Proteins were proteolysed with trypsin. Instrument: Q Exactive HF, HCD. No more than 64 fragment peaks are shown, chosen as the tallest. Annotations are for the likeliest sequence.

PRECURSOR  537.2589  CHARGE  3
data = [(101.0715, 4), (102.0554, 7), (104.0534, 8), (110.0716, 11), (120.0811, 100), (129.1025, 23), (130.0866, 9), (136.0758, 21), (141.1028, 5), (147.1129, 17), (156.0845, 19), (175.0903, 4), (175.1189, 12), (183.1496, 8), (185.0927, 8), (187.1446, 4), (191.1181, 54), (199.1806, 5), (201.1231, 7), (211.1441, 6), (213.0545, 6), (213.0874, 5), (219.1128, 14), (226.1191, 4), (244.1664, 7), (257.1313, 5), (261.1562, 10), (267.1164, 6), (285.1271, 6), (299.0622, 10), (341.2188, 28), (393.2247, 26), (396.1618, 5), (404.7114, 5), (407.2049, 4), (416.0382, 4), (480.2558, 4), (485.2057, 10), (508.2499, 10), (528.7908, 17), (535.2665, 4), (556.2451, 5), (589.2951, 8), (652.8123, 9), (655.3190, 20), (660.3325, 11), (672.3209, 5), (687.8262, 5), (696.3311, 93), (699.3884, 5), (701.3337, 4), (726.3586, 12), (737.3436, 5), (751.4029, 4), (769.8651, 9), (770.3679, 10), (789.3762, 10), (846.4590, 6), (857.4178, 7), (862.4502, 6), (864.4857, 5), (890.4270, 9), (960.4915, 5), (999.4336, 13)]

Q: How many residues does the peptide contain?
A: 13 residues.

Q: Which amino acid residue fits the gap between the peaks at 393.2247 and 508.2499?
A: The gap is 115.0252, which matches aspartate (D), residue mass 115.0269.

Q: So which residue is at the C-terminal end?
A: Arginine (R)

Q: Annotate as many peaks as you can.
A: y1 +R = 175.1189 | y3 +FA = 393.2247 | y4 +D = 508.2499 | y5 +F = 655.3190 | y6 +A = 726.3586 | y10(2+) = 652.8123 | y11(2+) +S = 696.3311 | y12(2+) +F = 769.8651 | b2 +AF = 219.1128 | a2 = 191.1181 | int(SYR) = 407.2049 | int(SYRQ) = 535.2665 | Q immonium = 101.0715 | M immonium = 104.0534 | F immonium = 120.0811 | Y immonium = 136.0758 | y12(2+)+i = 770.3679

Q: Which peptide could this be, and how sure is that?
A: AFSYRQMAFDFAR (confidence 99%)

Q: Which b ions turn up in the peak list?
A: b2.

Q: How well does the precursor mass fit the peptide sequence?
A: That is an error of +2.6 ppm, since the calculated m/z is 537.2575.

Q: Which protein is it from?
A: Clathrin coat assembly protein AP180 (Snap91, Q61548), residues 135 to 147.

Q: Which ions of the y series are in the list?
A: y1, y3, y4, y5, y6, y10, y11 and y12.